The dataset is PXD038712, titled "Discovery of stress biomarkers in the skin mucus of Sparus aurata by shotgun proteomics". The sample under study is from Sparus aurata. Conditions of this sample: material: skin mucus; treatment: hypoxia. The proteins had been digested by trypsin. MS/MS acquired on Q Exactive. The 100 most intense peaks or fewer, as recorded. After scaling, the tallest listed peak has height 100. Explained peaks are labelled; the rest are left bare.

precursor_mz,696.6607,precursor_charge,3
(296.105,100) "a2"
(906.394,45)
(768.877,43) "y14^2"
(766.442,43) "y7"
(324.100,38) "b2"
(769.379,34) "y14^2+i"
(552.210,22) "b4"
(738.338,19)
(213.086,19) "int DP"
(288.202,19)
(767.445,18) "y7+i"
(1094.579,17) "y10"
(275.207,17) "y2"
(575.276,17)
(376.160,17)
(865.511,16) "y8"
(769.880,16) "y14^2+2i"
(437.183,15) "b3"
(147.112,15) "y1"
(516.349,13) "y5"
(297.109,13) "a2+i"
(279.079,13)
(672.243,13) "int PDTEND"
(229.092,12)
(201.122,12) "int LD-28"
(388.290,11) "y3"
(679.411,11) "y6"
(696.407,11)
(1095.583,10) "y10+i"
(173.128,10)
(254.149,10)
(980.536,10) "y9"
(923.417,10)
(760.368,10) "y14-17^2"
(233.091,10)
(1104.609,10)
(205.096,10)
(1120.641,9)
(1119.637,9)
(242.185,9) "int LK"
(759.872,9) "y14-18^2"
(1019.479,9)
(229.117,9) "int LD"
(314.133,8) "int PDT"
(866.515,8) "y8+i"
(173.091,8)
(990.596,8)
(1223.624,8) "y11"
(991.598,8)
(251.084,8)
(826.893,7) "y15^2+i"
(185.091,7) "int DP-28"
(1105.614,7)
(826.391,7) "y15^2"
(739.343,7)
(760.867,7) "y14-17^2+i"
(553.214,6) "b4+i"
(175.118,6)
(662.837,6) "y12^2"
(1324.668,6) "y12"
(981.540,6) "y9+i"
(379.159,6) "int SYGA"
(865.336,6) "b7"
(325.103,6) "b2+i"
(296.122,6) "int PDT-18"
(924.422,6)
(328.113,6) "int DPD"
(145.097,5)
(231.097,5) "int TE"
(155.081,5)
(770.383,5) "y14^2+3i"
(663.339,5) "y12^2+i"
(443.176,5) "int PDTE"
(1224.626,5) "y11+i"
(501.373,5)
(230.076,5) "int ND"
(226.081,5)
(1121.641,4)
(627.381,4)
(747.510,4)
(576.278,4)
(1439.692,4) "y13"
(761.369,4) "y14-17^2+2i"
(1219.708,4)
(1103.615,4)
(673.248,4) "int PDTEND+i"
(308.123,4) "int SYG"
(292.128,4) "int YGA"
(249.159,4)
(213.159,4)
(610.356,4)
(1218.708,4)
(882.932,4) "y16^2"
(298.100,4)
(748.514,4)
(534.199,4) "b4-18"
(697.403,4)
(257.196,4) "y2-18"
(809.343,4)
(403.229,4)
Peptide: C[+57.0215]YLDPDTENDVSYGALKK - firm, 99%
Elemental formula: C90H138N22O33S
Monoisotopic mass: 2086.9517 Da
Precursor error: +4.1 ppm
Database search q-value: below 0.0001
From protein: Desmoplakin b (LOC115591463, A0A671W225)
Protein's organism: Sparus aurata
Stretches of unproven order: C1-Y2, G14-A15